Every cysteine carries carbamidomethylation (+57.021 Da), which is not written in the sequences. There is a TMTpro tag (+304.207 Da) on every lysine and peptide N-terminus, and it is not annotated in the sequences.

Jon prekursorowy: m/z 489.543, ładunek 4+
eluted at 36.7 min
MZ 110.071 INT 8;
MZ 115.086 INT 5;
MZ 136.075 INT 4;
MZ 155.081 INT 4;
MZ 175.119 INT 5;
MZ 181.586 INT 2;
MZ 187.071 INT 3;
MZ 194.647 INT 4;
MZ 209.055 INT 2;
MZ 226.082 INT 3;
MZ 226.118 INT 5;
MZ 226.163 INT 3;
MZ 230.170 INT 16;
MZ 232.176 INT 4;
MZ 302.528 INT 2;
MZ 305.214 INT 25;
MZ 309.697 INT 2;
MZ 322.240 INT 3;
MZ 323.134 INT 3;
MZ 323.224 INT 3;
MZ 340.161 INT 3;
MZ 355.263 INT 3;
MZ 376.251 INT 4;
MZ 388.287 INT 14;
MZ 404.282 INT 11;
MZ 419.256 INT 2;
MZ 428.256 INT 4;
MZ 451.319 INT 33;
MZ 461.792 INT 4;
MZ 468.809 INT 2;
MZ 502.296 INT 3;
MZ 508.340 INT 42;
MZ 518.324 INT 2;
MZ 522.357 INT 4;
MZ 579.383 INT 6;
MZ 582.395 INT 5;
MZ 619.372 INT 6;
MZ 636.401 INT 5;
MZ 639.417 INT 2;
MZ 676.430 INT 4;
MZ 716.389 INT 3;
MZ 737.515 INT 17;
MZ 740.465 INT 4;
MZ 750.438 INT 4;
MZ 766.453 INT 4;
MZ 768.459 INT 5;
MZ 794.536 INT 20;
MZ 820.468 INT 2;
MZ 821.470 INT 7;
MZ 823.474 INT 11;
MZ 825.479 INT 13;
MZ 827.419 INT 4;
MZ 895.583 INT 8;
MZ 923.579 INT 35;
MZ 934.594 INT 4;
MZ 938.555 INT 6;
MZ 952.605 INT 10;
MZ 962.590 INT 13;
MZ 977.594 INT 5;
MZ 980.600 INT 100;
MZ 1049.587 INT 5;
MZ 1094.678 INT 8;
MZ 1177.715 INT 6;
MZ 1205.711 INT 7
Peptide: KGEGPQNQGK
Probability correct: 99%
Modifications: only the fixed ones | Matched intensity: 61% | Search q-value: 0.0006 | Source protein: Ribosome-binding protein 1 (Rrbp1, Q99PL5) | Precursor neutral mass: 1954.143 Da | Order not fixed by the main ion series: P5-Q6
Identified fragments:
451.319	y1
226.163	y1++
508.340	y2
636.401	y3
750.438	y4
737.515	b1
794.536	b2
923.579	b3
980.600	b4
1205.711	b6
619.372	y3-NH3
962.590	b4-H2O
895.583	a3
952.605	a4
1177.715	a6
155.081	internal-GP
187.071	internal-GE
226.118	internal-PQ
340.161	internal-PQN
305.214	whole tag

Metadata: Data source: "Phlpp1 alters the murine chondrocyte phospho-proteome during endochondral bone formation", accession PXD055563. The origin of the sample is Mus musculus. Sample conditions: material: chondrocytes; extract: total protein (unenriched); fraction: 10. The protease here was trypsin. What were the spectra measured on? Orbitrap Fusion Lumos.